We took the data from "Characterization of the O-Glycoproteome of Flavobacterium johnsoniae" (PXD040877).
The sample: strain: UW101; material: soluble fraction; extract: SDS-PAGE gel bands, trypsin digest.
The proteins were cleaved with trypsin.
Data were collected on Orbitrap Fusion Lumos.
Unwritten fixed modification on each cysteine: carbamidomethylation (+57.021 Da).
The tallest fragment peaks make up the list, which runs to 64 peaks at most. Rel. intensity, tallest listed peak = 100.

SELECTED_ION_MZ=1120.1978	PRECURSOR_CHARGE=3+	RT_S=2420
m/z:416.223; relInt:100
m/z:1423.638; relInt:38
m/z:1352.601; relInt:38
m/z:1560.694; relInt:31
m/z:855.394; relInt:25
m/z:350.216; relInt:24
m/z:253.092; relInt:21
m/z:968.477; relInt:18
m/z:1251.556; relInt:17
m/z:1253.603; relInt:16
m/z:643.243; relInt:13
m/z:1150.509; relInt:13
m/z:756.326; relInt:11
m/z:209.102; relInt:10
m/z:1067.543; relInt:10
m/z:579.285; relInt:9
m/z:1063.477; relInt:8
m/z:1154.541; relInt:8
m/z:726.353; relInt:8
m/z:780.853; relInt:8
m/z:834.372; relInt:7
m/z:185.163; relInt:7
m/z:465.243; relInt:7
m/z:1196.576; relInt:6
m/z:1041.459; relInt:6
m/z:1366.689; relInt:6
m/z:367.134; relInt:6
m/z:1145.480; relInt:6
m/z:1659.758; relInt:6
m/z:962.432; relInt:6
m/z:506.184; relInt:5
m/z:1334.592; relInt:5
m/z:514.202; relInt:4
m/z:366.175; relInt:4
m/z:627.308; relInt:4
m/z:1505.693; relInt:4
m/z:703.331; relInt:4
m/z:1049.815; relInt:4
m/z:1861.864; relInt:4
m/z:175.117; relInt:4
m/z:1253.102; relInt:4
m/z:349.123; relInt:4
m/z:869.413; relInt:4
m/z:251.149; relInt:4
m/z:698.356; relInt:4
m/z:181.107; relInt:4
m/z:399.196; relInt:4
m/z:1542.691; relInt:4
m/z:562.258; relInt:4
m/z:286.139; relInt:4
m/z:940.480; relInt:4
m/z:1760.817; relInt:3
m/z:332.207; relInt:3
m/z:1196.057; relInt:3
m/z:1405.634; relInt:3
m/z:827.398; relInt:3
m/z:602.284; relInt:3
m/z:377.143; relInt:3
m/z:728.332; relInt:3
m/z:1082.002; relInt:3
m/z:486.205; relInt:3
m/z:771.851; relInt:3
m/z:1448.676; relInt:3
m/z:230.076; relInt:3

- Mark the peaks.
  175.117 y1 +R; 416.223 y4 +GPS; 602.284 y6 +AD; 703.331 y7 +T; 834.372 y8 +M; 962.432 y9 +Q; 1063.477 y10 +T; 1150.509 y11 +S; 1251.556 y12 +T; 1352.601 y13 +T; 1423.638 y14 +A; 1560.694 y15 +H; 780.853 y15^2; 1659.758 y16 +V; 1760.817 y17 +T; 1861.864 y18 +T; 1082.002 y21^2 +GLM; 1196.057 y23^2 +VE; 350.216 b3 +VIH; 465.243 b4 +D; 579.285 b5 +N; 726.353 b6 +F; 855.394 b7 +E; 968.477 b8 +I; 1067.543 b9 +V; 1196.576 b10 +E; 1253.603 b11 +G; 627.308 b11^2; 1366.689 b12 +L; 399.196 y4-NH3; 1334.592 y13-H2O; 1405.634 y14-H2O; 1542.691 y15-H2O; 771.851 y15-H2O^2; 332.207 b3-H2O; 562.258 b5-NH3; 185.163 a2; 698.356 a6; 827.398 a7; 940.480 a8; 181.107 internal HA-CO; 209.102 internal HA; 230.076 internal DN; 251.149 internal IH; 253.092 internal HD; 286.139 internal VEG; 366.175 internal IHD; 367.134 internal HDN; 377.143 internal DNF; 506.184 internal DNFE; 514.202 internal HDNF

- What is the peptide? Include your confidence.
  VIHDNFEIVEGLMTTVHATTSTQMTADGPSR - 99%

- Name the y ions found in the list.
  y1, y4, y6, y7, y8, y9, y10, y11, y12, y13, y14, y15, y16, y17, y18, y21 and y23.

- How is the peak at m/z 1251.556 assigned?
  Ion y12 is the peak at m/z 1251.556: the last 12 residues (TSTQMTADGPSR), charge 1+.